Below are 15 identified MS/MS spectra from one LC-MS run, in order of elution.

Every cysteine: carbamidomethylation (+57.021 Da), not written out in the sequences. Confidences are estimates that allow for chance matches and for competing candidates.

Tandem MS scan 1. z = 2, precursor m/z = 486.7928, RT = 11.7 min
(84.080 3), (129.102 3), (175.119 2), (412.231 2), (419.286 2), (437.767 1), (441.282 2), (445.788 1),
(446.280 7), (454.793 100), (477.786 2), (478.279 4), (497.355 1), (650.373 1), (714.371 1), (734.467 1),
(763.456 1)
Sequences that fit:
#1 KLVRPGM(ox)R - 0.90
PTMs: oxidation on M7; Formula: C41H77N15O10S; Precursor error: +1.2 ppm; Intensity explained: 86%; Bonds covered: 2 of 7; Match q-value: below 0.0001; Taxon: Toxoplasma gondii; Order not shown by the fragments: K1-R4, P5-M7
Assignments: 454.793 [prec-CH4SO++], 478.279 [prec-NH3++], 84.080 [immonium K-NH3], 175.119 [y1], 477.786 [prec-H2O++], 412.231 [y4-CH4SO], 497.355 [b4], 714.371 [y6-NH3], 734.467 [b7-CH4SO]

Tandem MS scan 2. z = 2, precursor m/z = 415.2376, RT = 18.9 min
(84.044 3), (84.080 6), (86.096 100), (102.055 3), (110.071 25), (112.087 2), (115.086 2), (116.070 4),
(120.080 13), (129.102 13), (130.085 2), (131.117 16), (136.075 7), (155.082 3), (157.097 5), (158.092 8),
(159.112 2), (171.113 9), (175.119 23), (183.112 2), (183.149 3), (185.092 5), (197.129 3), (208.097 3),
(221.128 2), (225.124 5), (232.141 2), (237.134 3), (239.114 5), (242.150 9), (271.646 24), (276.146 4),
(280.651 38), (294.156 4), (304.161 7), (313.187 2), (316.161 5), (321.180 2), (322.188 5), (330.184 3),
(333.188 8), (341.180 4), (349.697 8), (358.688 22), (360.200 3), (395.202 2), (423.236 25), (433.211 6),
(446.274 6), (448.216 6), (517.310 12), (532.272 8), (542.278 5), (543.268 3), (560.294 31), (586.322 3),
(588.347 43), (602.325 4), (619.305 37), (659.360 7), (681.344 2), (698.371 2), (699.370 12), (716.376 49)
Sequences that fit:
#1 IGVHTFR - 0.99
PTMs: none; Formula: C38H60N12O9; Precursor error: +0.0 ppm; Intensity explained: 59%; Bonds covered: 6 of 6; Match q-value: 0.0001; Taxon: Toxoplasma gondii; Order not shown by the fragments: none
Assignments: 86.096 [immonium L/I], 716.376 [y6], 280.651 [y4++], 560.294 [y4], 423.236 [y3], 110.071 [immonium H], 271.646 [y4-H2O++], 175.119 [y1], 129.102 [int GV-CO], 120.080 [immonium F], 171.113 [b2], 158.092 [y1-NH3], 659.360 [y5], 157.097 [int GV], 239.114 [int HT], 542.278 [y4-H2O], 322.188 [y2], 294.156 [int GVH], 543.268 [y4-NH3], 237.134 [int VH], 330.184 [y5++], 112.087 [immonium R-NH3], 698.371 [y6-H2O], 395.202 [int GVHT], 321.180 [y5-H2O++]

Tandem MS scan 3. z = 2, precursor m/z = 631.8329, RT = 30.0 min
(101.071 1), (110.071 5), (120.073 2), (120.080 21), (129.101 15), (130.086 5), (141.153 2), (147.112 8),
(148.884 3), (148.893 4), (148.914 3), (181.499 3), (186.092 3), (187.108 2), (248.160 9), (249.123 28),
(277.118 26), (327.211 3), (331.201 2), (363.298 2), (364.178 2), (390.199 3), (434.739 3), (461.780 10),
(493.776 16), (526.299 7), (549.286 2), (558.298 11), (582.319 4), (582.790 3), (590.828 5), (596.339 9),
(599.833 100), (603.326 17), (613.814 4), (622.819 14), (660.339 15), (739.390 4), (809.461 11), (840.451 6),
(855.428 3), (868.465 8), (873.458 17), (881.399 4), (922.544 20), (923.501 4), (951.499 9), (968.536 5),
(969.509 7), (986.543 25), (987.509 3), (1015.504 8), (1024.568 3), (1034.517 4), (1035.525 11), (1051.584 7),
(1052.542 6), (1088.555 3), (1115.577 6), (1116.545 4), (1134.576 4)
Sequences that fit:
#1 FELGRPPAM(ox)TK - 0.99
PTMs: oxidation on M9; Formula: C56H91N15O16S; Precursor error: +1.9 ppm; Intensity explained: 82%; Bonds covered: 7 of 10; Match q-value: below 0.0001; Taxon: Toxoplasma gondii; Order not shown by the fragments: G4-R5, P6-A8
Assignments: 599.833 [prec-CH4SO++], 249.123 [a2], 277.118 [b2], 986.543 [y9], 120.080 [immonium F], 922.544 [y9-CH4SO], 603.326 [b5], 873.458 [y8], 493.776 [y9++], 660.339 [y6], 129.101 [y1-H2O], 622.819 [prec-H2O++], 558.298 [y10++], 809.461 [y8-CH4SO], 461.780 [y9-CH4SO++], 951.499 [b9-CH4SO], 596.339 [y6-CH4SO], 248.160 [y2], 147.112 [y1], 868.465 [b8], 1015.504 [b9], 969.509 [y9-NH3], 526.299 [y10-CH4SO++], 1051.584 [y10-CH4SO], 1115.577 [y10], 968.536 [y9-H2O], 130.086 [y1-NH3], 1116.545 [b10], 1088.555 [a10], 390.199 [b3], 327.211 [int LGR], 987.509 [a9], 434.739 [b8++], 549.286 [y10-H2O++]

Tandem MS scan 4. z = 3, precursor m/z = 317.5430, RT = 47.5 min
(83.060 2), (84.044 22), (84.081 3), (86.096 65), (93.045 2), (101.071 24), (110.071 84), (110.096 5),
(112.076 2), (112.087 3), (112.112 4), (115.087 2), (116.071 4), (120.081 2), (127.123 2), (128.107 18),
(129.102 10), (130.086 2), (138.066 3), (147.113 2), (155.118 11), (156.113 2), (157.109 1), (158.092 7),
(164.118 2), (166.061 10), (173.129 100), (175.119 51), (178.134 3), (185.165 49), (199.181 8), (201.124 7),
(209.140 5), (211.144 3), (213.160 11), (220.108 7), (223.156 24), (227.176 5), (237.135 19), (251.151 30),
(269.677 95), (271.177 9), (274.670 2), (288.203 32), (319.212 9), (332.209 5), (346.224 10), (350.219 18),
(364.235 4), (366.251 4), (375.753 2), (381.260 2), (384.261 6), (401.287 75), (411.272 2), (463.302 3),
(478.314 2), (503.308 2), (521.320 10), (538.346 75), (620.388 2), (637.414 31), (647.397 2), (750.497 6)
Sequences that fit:
#1 TVLVHLLR - 0.99
PTMs: none; Formula: C44H79N13O10; Precursor error: -0.1 ppm; Intensity explained: 83%; Bonds covered: 6 of 7; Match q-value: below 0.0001; Taxon: Toxoplasma gondii; Order not shown by the fragments: T1-V2
Assignments: 173.129 [a2], 269.677 [y4++], 110.071 [immonium H], 538.346 [y4], 401.287 [y3], 86.096 [immonium L/I], 175.119 [y1], 185.165 [int VL-CO], 288.203 [y2], 637.414 [y5], 251.151 [int HL], 223.156 [int HL-CO], 237.135 [int VH], 350.219 [int LVH], 213.160 [int VL], 521.320 [y4-NH3], 319.212 [y5++], 271.177 [y2-NH3], 199.181 [int LL-CO], 201.124 [b2], 158.092 [y1-NH3], 750.497 [y6], 384.261 [y3-NH3], 209.140 [int VH-CO], 227.176 [int LL], 364.235 [int HLL], 463.302 [int LVHL], 112.087 [immonium R-NH3], 620.388 [y5-NH3], 375.753 [y6++], 157.109 [y1-H2O]

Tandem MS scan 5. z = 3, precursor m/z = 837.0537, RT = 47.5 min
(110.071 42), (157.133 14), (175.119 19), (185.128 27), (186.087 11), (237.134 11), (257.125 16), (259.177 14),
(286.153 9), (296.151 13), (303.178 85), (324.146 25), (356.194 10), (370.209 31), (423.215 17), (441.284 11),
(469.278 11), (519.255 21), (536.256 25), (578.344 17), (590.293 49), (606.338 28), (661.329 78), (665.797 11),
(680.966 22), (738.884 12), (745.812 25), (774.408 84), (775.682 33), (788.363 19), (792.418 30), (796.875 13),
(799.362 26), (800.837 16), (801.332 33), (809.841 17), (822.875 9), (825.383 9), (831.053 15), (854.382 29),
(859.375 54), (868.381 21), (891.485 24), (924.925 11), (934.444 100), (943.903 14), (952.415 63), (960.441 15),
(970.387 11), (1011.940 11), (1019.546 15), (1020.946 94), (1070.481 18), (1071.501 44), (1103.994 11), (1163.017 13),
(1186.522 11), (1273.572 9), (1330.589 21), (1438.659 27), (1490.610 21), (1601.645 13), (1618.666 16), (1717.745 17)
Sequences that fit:
#1 LAGQVHWVQCGSDHCLAATDAGR - 0.99
PTMs: only the fixed ones; Formula: C104H161N35O34S2; Precursor error: +0.2 ppm; Intensity explained: 93%; Bonds covered: 19 of 22; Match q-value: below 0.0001; Taxon: Toxoplasma gondii; Order not shown by the fragments: G3-Q4, T19-D20, A21-G22
Assignments: 934.444 [y9], 1020.946 [y18++], 303.178 [y3], 774.408 [y8], 661.329 [y7], 952.415 [y17++], 859.375 [y16++], 590.293 [y6], 1071.501 [y10], 110.071 [immonium H], 775.682 [y21+++], 801.332 [y15-NH3++], 370.209 [b4], 792.418 [b7], 606.338 [b6], 185.128 [b2], 1438.659 [b13], 799.362 [y22+++], 745.812 [y14++], 324.146 [int HW], 536.256 [y10++], 891.485 [b8], 1330.589 [y13], 1490.610 [y14], 519.255 [y5], 868.381 [b15++], 788.363 [b14++], 175.119 [y1], 1070.481 [y19++], 1717.745 [y16], 809.841 [y15++], 423.215 [int VHW], 578.344 [a6], 257.125 [int AGQ], 1618.666 [y15], 800.837 [y15-H2O++], 1019.546 [b9], 960.441 [b17++], 831.053 [prec-H2O+++], 157.133 [a2], 943.903 [y17-NH3++], 1601.645 [y15-NH3], 296.151 [int HW-CO], 1163.017 [y21++], 924.925 [b16++], 665.797 [y13++], 1011.940 [y18-H2O++], 441.284 [a5], 469.278 [b5], 1186.522 [y11], 1103.994 [b20++], 186.087 [int GQ], 237.134 [int VH], 356.194 [int AGQV], 1273.572 [y12], 286.153 [y3-NH3]

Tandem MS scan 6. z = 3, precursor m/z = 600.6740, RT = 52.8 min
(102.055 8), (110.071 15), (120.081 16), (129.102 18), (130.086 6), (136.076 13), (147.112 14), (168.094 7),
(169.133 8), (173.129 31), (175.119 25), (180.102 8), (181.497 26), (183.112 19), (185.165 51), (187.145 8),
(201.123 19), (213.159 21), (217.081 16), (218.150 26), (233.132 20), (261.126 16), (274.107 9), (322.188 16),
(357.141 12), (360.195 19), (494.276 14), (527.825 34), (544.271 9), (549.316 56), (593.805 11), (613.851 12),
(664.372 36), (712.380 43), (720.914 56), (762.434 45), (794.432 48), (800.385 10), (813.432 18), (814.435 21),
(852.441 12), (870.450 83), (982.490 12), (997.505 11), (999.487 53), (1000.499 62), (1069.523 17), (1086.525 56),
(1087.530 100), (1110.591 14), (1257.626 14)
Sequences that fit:
#1 VIM(ox)ITGDQRPTAVAIAK - 0.90
PTMs: oxidation on M3; Formula: C78H138N22O24S; Precursor error: +1.5 ppm; Intensity explained: 32%; Bonds covered: 7 of 16; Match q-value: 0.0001; Taxon: Toxoplasma gondii; Order not shown by the fragments: V1-I2, G6-D7, Q8-I15
Assignments: 720.914 [y14++], 185.165 [a2], 794.432 [y15++], 762.434 [y15-CH4SO++], 664.372 [y13++], 527.825 [y10++], 218.150 [y2], 213.159 [b2], 360.195 [b3], 201.123 [y2-NH3], 129.102 [y1-H2O], 147.112 [y1], 613.851 [y12++], 274.107 [int TGD], 130.086 [y1-NH3]
Probable co-eluting peptide: ISEGTYGAVFR (2+), giving 175.119 [y1], 322.188 [y2], 549.316 [y5], 712.380 [y6], 813.432 [y7], 870.450 [y8], 999.487 [y9], 1086.525 [y10]

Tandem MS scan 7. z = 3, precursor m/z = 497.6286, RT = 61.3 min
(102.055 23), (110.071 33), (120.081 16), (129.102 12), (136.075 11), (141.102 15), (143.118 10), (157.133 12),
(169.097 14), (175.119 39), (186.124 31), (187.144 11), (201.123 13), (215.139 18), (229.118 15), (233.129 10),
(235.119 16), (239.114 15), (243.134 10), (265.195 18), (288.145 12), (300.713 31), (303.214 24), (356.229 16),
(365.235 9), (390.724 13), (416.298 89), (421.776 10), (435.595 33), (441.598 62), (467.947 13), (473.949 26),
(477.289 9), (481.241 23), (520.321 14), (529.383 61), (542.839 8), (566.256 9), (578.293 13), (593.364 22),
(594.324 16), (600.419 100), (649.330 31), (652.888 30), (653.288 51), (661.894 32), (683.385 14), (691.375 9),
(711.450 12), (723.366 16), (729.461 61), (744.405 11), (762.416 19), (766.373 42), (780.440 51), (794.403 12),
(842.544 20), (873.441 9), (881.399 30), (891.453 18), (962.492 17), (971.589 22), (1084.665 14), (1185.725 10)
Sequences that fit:
#1 APHTLELEAILKR - 0.99
PTMs: none; Formula: C67H115N19O19; Precursor error: +1.5 ppm; Intensity explained: 70%; Bonds covered: 12 of 12; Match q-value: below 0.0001; Taxon: Toxoplasma gondii; Order not shown by the fragments: none
Assignments: 600.419 [y5], 416.298 [y3], 441.598 [y11+++], 529.383 [y4], 729.461 [y6], 175.119 [y1], 110.071 [immonium H], 661.894 [y11++], 649.330 [b6], 300.713 [y5++], 652.888 [y11-H2O++], 473.949 [y12+++], 303.214 [y2], 481.241 [int HTLE], 102.055 [immonium E], 593.364 [y10++], 971.589 [y8], 842.544 [y7], 762.416 [b7], 215.139 [int TL], 891.453 [b8], 265.195 [y4++], 962.492 [b9], 356.229 [y6-H2O++], 235.119 [int PH], 141.102 [a2], 239.114 [int HT], 1084.665 [y9], 169.097 [b2], 578.293 [int PHTLE], 288.145 [b3-H2O], 711.450 [y6-H2O], 744.405 [b7-H2O], 187.144 [int TL-CO], 243.134 [int LE], 1185.725 [y10], 421.776 [y7++], 365.235 [y6++], 873.441 [b8-H2O], 691.375 [int PHTLEL], 477.289 [y8-H2O++], 542.839 [y9++]
Probable co-eluting peptide: LDISDEFR (2+), giving 229.118 [b2], 566.256 [y4], 653.288 [y5], 766.373 [y6], 881.399 [y7]

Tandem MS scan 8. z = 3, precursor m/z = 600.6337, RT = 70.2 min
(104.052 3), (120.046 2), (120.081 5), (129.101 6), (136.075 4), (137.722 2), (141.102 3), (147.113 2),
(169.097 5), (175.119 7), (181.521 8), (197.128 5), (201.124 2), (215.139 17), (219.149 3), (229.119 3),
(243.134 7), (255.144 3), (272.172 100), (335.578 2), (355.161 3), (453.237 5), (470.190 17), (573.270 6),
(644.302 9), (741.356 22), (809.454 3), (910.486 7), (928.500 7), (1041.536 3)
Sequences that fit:
#1 ELIDLKDTMPAADDPR - 0.90
PTMs: none; Formula: C76H126N20O28S; Precursor error: +1.2 ppm; Intensity explained: 86%; Bonds covered: 7 of 15; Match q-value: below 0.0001; Taxon: Toxoplasma gondii; Order not shown by the fragments: E1-L2, I3-T8, A12-D14
Assignments: 272.172 [y2], 741.356 [y7], 215.139 [a2], 470.190 [int PAADD], 644.302 [y6], 175.119 [y1], 910.486 [b8-H2O], 928.500 [b8], 243.134 [b2], 573.270 [y5], 453.237 [b4-H2O], 169.097 [int PA], 104.052 [immonium M], 809.454 [b7-H2O], 255.144 [y2-NH3], 1041.536 [b9-H2O], 141.102 [int PA-CO], 229.119 [int ID], 355.161 [int PAAD], 201.124 [int ID-CO]

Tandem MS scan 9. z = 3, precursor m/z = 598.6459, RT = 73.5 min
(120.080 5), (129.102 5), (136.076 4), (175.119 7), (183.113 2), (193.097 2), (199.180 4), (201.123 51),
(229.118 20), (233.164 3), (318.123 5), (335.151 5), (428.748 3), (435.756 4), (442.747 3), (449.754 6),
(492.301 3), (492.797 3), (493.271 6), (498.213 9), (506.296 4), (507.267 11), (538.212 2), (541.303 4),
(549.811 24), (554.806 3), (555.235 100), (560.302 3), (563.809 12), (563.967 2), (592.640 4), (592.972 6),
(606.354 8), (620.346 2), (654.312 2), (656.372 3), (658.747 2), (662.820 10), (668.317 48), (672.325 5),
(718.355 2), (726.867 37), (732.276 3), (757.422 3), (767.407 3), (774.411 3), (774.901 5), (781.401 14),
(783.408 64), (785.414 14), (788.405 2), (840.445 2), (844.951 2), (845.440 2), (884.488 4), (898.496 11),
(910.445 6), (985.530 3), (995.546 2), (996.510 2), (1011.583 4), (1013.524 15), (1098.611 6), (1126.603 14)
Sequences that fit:
#1 DLLKREEELIGYCR - 0.99
PTMs: only the fixed ones; Formula: C77H128N22O25S; Precursor error: +0.9 ppm; Intensity explained: 76%; Bonds covered: 11 of 13; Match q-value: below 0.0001; Order not shown by the fragments: R5-E7
Assignments: 555.235 [y4], 783.408 [y12++], 201.123 [a2], 668.317 [y5], 726.867 [y11++], 229.118 [b2], 1013.524 [b8], 1126.603 [b9], 781.401 [y6], 563.809 [b9++], 507.267 [b8++], 662.820 [y10++], 498.213 [y3], 175.119 [y1], 910.445 [y7], 592.972 [prec-NH3+++], 1098.611 [a9], 774.901 [y12-NH3++], 318.123 [y2-NH3], 335.151 [y2], 136.076 [immonium Y], 884.488 [b7], 592.640 [prec-H2O+++], 442.747 [b7++], 560.302 [y13+++], 985.530 [a8], 554.806 [b9-H2O++], 718.355 [y11-NH3++], 654.312 [y10-NH3++], 538.212 [y4-NH3], 620.346 [b10++]

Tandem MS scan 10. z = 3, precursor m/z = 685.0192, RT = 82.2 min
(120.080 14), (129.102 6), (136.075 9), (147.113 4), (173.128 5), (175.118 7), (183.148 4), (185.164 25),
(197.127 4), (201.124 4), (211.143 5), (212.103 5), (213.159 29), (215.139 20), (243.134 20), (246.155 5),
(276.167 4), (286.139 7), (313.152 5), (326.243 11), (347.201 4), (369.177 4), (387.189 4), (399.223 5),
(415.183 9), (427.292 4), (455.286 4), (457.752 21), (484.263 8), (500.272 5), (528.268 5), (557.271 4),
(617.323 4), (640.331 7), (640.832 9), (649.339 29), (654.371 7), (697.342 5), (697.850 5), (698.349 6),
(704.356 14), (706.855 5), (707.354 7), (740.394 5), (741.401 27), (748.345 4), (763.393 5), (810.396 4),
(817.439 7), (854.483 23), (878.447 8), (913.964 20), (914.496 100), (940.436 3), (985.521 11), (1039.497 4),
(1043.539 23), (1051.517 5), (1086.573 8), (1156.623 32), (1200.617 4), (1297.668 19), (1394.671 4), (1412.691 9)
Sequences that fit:
#1 IEDGLIDPNTMISGIHATR - 0.99
PTMs: none; Formula: C87H145N25O30S; Precursor error: +2.3 ppm; Intensity explained: 42%; Bonds covered: 15 of 18; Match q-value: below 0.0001; Taxon: Toxoplasma gondii; Order not shown by the fragments: I1-E2, D3-G4, G14-I15
Assignments: 649.339 [y12++], 741.401 [y7], 854.483 [y8], 243.134 [b2], 215.139 [a2], 1297.668 [y12], 985.521 [y9], 415.183 [b4], 1412.691 [y13], 640.832 [y12-NH3++], 484.263 [y4], 1086.573 [y10], 286.139 [int DGL], 654.371 [y6], 707.354 [y13++ isotope], 640.331 [y12-H2O++], 175.118 [y1], 698.349 [y13-H2O++ isotope], 528.268 [b5], 313.152 [int PNT], 500.272 [a5], 697.850 [y13-H2O++], 399.223 [int DGLI], 706.855 [y13++], 763.393 [y14++], 1394.671 [y13-H2O], 347.201 [y3], 276.167 [y2], 557.271 [int PNTMI], 1200.617 [y11], 387.189 [a4]

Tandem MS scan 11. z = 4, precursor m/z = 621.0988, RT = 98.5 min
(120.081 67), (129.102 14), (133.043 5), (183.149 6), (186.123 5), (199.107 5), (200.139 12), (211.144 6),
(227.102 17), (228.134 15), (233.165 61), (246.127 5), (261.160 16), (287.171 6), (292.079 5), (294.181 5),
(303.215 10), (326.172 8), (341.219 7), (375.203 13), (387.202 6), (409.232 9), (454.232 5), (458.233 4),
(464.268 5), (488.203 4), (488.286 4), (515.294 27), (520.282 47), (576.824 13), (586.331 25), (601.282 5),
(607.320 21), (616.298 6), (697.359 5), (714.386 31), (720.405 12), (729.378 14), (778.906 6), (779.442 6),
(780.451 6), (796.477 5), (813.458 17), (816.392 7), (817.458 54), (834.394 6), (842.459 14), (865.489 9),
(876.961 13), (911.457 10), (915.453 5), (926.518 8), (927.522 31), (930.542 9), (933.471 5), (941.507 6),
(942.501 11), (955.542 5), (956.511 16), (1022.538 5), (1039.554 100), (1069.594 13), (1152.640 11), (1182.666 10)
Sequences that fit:
#1 FLNLIKPVMCILPEVQAPDRK - 0.99
PTMs: only the fixed ones; Formula: C113H189N29O29S2; Precursor error: +0.5 ppm; Intensity explained: 64%; Bonds covered: 13 of 20; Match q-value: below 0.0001; Taxon: Toxoplasma gondii; Order not shown by the fragments: F1-L2, I5-K6, P7-V8, M9-I11, P18-D19, R20-K21
Assignments: 1039.554 [y9], 120.081 [immonium F], 233.165 [a2], 520.282 [y9++], 714.386 [y6], 515.294 [y4], 586.331 [y5], 813.458 [y7], 227.102 [int PE], 261.160 [b2], 228.134 [int LN], 129.102 [y1-H2O], 576.824 [y10++], 876.961 [y15++], 375.203 [b3], 200.139 [int LN-CO], 1152.640 [y10], 942.501 [y8], 303.215 [y2], 326.172 [int PEV], 341.219 [int LNL], 211.144 [int LP], 183.149 [int LP-CO], 778.906 [y13++], 199.107 [int PE-CO], 697.359 [y6-NH3], 292.079 [int MC], 601.282 [int PVMCI], 133.043 [immonium C(cam)], 454.232 [int PEVQ], 488.203 [int PVMC], 488.286 [b4]
Probable co-eluting peptide: LGETFGQTVLPLSFTPR (3+), giving 607.320 [y5], 720.405 [y6], 817.458 [y7], 930.542 [y8], 933.471 [b9]

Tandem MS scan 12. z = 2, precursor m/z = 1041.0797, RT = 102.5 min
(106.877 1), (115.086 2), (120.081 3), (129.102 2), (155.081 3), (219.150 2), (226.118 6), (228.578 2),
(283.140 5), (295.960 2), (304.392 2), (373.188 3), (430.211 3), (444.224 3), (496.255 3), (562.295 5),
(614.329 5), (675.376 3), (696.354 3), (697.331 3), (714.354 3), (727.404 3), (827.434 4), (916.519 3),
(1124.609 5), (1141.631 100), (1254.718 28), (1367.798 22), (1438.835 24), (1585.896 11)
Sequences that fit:
#1 GGVGPQFALLPQQLLSAQTR - 0.90
PTMs: none; Formula: C93H153N27O27; Precursor error: +0.9 ppm; Intensity explained: 92%; Bonds covered: 8 of 19; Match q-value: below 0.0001; Taxon: Toxoplasma gondii; Order not shown by the fragments: G1-Q6, P11-Q12, Q13-L14, S16-R20
Assignments: 1141.631 [y10], 1254.718 [y11], 1438.835 [y13], 1367.798 [y12], 1585.896 [y14], 226.118 [int PQ], 562.295 [y5], 283.140 [int GPQ], 1124.609 [y10-NH3], 827.434 [b9], 155.081 [int GP], 675.376 [y6], 430.211 [int GPQF], 696.354 [b8-H2O], 444.224 [int PQFA], 916.519 [y8], 714.354 [b8], 697.331 [b8-NH3], 120.081 [immonium F], 496.255 [b6], 373.188 [int PQF]

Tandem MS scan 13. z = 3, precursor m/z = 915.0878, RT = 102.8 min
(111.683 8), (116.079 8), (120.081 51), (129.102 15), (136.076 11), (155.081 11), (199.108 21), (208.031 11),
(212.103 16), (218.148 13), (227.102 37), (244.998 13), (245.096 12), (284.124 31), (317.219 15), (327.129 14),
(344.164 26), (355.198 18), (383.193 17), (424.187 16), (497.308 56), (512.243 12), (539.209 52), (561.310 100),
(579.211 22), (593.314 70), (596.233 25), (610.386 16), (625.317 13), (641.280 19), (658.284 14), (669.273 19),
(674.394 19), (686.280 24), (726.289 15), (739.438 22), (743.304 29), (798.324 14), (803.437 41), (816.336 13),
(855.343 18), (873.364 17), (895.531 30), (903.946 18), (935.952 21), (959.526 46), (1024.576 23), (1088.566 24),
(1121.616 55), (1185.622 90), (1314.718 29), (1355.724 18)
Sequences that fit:
#1 FTM(ox)CLFGPPNDDFPEGVELPM(ox)VAK - 0.90
PTMs: oxidation on M3 and oxidation on M21; Formula: C123H183N27O38S3; Precursor error: +1.3 ppm; Intensity explained: 80%; Bonds covered: 11 of 23; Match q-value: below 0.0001; Taxon: Toxoplasma gondii; Order not shown by the fragments: F1-L5, P8-F13, G16-V17, P20-M21, A23-K24
Assignments: 561.310 [y5], 1185.622 [y11], 593.314 [y11++], 497.308 [y5-CH4SO], 1121.616 [y11-CH4SO], 539.209 [int PPNDD], 120.081 [immonium F], 959.526 [y9], 803.437 [y7], 227.102 [int PE], 284.124 [int PEG], 895.531 [y9-CH4SO], 344.164 [int PM(ox)V], 686.280 [int PPNDDF], 1088.566 [y10], 1024.576 [y10-CH4SO], 739.438 [y7-CH4SO], 199.108 [int PE-CO], 935.952 [y17++], 669.273 [b5], 674.394 [y6], 641.280 [a5], 903.946 [y17-CH4SO++], 383.193 [int PEGV], 873.364 [b7], 212.103 [int PN], 424.187 [int PPND], 317.219 [y3], 129.102 [y1-H2O], 798.324 [b6-H2O], 327.129 [int PND], 625.317 [int PEGVEL], 816.336 [b6], 218.148 [y2], 245.096 [int PM(ox)], 155.081 [int GP]

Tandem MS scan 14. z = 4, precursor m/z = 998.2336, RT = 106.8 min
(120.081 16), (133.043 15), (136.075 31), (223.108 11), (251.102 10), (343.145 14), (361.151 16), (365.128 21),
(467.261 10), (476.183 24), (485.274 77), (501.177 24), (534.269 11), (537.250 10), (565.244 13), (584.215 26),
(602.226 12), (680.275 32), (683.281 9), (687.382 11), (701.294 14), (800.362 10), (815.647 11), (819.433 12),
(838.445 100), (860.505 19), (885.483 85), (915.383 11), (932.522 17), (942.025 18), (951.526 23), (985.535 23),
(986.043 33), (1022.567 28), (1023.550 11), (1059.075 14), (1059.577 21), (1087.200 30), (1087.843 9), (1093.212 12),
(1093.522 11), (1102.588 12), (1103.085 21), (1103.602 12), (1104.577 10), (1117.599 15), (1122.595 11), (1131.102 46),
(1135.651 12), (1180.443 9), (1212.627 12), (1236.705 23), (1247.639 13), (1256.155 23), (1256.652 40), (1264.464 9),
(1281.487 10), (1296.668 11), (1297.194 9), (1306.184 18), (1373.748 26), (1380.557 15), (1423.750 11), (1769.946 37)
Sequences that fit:
#1 GFCSLDPCNETVVSYGSFSIPEAVHTLALPQQPGPSK - 0.99
PTMs: only the fixed ones; Formula: C176H269N45O57S2; Precursor error: +1.9 ppm; Intensity explained: 78%; Bonds covered: 21 of 36; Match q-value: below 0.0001; Taxon: Toxoplasma gondii; Order not shown by the fragments: G1-C3, S4-L5, P7-E10, P21-V24, P30-Q32, P33-K37
Assignments: 838.445 [y8], 885.483 [y17++], 485.274 [y5], 1131.102 [y22++], 1256.652 [y24++ isotope], 1769.946 [y17], 986.043 [y19++ isotope], 680.275 [b6], 136.075 [immonium Y], 1022.567 [y10], 1373.748 [y13], 476.183 [int CSLD], 501.177 [int PCNE], 985.535 [y19++], 1236.705 [y12], 951.526 [y9], 1256.155 [y24++], 1059.577 [y20++ isotope], 1103.085 [y21++ isotope], 365.128 [b3], 942.025 [y18++], 120.081 [immonium F], 133.043 [immonium C(cam)], 1380.557 [b12], 1059.075 [y20++], 701.294 [int PCNETV], 565.244 [b5], 1247.639 [y24-NH3++], 1212.627 [y23++], 1135.651 [y11], 602.226 [int PCNET], 1102.588 [y21++], 534.269 [int PEAVH], 687.382 [y13++], 1122.595 [y22-NH3++], 223.108 [int SY-CO], 1296.668 [y25-H2O++], 251.102 [int SY], 1281.487 [b11], 467.261 [y5-H2O], 537.250 [a5], 1180.443 [b10], 1264.464 [b11-NH3]

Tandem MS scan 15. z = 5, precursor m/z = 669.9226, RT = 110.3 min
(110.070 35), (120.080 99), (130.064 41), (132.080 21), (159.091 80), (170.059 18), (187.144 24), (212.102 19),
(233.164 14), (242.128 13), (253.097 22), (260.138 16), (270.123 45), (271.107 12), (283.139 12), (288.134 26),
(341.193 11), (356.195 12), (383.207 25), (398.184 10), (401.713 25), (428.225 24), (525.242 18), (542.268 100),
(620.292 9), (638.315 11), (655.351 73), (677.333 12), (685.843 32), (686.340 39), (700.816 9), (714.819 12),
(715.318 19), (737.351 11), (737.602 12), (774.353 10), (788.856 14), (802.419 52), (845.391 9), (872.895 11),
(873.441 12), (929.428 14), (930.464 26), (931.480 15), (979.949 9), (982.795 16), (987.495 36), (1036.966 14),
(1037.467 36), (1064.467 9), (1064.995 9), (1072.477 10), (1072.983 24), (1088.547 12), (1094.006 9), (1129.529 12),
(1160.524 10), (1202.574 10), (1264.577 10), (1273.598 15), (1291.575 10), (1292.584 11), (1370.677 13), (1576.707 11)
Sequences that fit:
#1 WTLPNWWYHYLMHFPANTGGAFINSGHK - 0.90
PTMs: none; Formula: C161H213N41O37S; Precursor error: -0.0 ppm; Intensity explained: 61%; Bonds covered: 9 of 27; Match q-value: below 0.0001; Taxon: Toxoplasma gondii; Order not shown by the fragments: W1-T2, L3-F14, P15-N17, G19-A21, G26-K28
Assignments: 542.268 [y5], 120.080 [immonium F], 159.091 [immonium W], 655.351 [y6], 802.419 [y7], 270.123 [b2-H2O], 686.340 [y14++ isotope], 987.495 [y10], 110.070 [immonium H], 685.843 [y14++], 288.134 [b2], 401.713 [y7++], 383.207 [b3-H2O], 428.225 [y4], 212.102 [int PN], 715.318 [b10-H2O++], 525.242 [y5-NH3], 260.138 [a2], 1370.677 [y14], 1129.529 [b17++], 283.139 [int PAN], 677.333 [y14-NH3++], 1088.547 [y11], 341.193 [y3], 398.184 [int PNW], 979.949 [b14-NH3++]

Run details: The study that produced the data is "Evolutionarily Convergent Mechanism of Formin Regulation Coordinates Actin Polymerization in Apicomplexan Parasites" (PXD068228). Organism(s): Toxoplasma gondii ME49. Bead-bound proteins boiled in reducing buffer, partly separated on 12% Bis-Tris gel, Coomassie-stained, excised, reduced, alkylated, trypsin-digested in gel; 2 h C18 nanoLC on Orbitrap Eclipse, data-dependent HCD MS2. Recorded for this sample: strain: ME49; extract: in-gel tryptic digest. Peptides were generated by digestion with trypsin. Spectra were acquired on Orbitrap Eclipse.